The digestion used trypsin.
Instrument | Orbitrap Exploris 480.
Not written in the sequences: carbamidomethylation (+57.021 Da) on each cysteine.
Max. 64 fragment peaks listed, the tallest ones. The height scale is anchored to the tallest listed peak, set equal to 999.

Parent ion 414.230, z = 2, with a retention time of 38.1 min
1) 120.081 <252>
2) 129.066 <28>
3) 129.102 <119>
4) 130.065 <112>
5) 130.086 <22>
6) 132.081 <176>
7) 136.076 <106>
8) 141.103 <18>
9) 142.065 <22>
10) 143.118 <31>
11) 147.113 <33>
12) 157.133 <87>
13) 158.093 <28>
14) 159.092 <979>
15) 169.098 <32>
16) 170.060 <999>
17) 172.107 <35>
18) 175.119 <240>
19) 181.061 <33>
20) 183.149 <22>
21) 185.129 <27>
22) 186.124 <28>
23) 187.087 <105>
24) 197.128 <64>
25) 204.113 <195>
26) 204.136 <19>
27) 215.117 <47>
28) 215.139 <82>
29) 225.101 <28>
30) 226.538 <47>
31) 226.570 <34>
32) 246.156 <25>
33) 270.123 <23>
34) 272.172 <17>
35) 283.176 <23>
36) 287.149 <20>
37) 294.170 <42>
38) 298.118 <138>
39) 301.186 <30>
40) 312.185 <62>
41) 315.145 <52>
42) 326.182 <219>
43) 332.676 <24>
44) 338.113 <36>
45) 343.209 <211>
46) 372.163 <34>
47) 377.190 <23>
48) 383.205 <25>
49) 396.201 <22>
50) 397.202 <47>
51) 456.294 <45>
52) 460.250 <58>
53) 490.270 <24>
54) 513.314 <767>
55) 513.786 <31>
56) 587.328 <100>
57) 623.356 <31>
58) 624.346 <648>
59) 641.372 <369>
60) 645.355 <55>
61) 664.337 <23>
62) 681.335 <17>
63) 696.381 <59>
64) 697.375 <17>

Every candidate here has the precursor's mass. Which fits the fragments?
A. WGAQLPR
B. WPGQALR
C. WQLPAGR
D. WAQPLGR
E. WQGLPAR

It's E: WQGLPAR. Matching b and y ions: 5 for A, 2 for B, 4 for C, 2 for D and 8 for E.

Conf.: confident, 99%
What each peak is: internal-PA-CO (141.103), y1-NH3 (158.093), W immonium (159.092), internal-PA (169.098), y1 (175.119), y2 (246.156), a2 (287.149), b2-NH3 (298.118), b2 (315.145), y3-NH3 (326.182), y3 (343.209), b3 (372.163), y4 (456.294), y5 (513.314), y6-NH3 (624.346), y6 (641.372)